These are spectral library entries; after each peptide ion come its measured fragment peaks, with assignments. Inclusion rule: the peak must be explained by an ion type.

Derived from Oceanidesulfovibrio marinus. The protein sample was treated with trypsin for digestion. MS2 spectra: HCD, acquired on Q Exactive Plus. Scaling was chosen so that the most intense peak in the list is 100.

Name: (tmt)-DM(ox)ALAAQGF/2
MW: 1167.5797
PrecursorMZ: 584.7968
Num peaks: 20
101.0712 29 immonium Q
120.0808 83 immonium F
143.0813 19 internal-AA
166.0860 84 y(1)
186.0868 14 internal-QG
200.1025 37 internal-AQ
223.1072 44 y(2)
230.1698 42 cleaved tag
333.1546 30 y(3)-H2O
334.1390 11 y(3)-NH3
345.1963 10 b(1)
492.2309 12 b(2)
563.2672 77 b(3)
612.3536 21 b(4)-CH4SO
648.3618 10 a(4)
676.3521 79 b(4)
683.3916 28 b(5)-CH4SO
747.3895 100 b(5)
754.4269 14 b(6)-CH4SO
818.4272 39 b(6)
Chance of being right: 99%